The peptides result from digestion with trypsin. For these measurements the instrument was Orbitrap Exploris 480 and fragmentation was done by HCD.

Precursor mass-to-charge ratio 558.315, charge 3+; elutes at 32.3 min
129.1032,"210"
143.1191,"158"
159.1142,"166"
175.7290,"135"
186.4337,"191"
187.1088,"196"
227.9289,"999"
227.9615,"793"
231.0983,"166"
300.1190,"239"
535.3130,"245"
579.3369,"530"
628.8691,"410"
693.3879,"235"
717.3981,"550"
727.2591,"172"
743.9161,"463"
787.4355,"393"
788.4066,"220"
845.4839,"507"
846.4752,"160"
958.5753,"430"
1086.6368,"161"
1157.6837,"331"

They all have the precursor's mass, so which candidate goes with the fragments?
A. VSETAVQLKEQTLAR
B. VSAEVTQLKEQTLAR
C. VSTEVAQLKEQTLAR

The answer is C. Matched b and y ion counts: 8 for A, 7 for B and 11 for C.

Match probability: 0.99
Ion assignments: y6 717.3981, y7 845.4839, y8 958.5753, y9 1086.6368, y10 1157.6837, y10(2+) 579.3369, y11(2+) 628.8691, y12(2+) 693.3879, y13(2+) 743.9161, y14(2+) 787.4355, b2 187.1088, y9-NH3(2+) 535.3130, a2 159.1142, internal TE 231.0983